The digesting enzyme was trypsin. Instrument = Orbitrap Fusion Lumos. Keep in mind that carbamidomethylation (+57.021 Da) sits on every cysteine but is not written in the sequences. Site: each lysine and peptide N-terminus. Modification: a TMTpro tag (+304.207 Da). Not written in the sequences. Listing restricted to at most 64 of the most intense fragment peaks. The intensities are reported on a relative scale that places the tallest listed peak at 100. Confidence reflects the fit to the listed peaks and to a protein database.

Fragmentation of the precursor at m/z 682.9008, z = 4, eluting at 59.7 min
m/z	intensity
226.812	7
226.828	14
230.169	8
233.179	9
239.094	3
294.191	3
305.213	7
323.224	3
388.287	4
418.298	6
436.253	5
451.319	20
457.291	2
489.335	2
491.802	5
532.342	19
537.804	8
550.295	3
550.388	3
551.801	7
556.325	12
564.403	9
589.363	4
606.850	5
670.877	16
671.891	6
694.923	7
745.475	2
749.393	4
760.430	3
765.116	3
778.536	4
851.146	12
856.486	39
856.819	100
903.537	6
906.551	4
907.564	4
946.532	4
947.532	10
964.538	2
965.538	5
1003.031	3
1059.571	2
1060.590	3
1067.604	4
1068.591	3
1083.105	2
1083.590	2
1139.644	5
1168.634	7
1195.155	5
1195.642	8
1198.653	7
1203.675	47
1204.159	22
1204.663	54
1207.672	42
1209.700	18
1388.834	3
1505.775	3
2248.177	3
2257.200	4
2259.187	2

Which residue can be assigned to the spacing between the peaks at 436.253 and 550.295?
Here the gap is 114.042, a match for asparagine (N) with its residue mass of 114.043.

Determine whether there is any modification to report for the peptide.
Modifications to report: none.

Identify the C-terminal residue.
The residue is lysine (K).

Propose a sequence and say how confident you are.
MNKETQPIDRETLLK
Certainty: near certain, 99%

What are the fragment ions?
305.21	whole tag
436.25	b1+
451.32	y1+
491.80	b3++
532.34	y6++
550.30	b2+
556.33	b4++
564.40	y2+
606.85	b5++
670.88	b6++
694.92	y9++
765.12	y14+++
778.54	y4+
1083.11	b13++
1139.64	b14++
1388.83	y9+

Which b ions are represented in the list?
b1, b2, b3, b4, b5, b6, b13 and b14.

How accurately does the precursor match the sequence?
That is an error of -1.2 ppm, since the calculated m/z is 682.9016.

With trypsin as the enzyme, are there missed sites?
Count: 2. Location: after K3 and R10.

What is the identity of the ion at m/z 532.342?
The peak at m/z 532.342 belongs to y6++, i.e. the last 6 residues (RETLLK), charge 2+.